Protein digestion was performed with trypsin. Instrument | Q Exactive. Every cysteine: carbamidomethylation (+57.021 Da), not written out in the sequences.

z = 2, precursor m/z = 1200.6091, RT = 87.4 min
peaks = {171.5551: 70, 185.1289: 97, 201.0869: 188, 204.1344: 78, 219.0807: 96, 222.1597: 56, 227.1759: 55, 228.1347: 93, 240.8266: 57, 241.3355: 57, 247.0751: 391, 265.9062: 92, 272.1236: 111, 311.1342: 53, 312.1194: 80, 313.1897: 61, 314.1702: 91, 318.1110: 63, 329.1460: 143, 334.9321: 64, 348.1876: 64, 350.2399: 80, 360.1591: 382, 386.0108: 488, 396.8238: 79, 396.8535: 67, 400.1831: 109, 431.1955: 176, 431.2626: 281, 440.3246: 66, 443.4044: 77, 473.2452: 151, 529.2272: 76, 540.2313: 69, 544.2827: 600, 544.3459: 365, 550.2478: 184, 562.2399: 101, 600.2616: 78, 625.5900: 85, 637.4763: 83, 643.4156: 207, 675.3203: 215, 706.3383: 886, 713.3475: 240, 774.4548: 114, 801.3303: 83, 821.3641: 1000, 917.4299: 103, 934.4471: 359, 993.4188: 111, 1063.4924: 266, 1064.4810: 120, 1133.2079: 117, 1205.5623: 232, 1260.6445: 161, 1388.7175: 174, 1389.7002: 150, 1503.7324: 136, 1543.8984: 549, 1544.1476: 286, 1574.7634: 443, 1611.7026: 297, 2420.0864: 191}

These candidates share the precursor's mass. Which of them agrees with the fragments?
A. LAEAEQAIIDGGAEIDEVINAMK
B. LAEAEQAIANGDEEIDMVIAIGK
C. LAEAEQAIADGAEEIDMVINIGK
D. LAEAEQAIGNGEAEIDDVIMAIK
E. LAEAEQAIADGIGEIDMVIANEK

C, namely LAEAEQAIADGAEEIDMVINIGK.

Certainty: 99%
Matched peaks: 1574.7634 (y15), 544.3459 (y5), 431.2626 (y4), 713.3475 (b7), 643.4156 (y6), 1388.7175 (y13), 1260.6445 (y11), 1503.7324 (y14), 774.4548 (y7), 185.1289 (b2), 314.1702 (b3), 204.1344 (y2)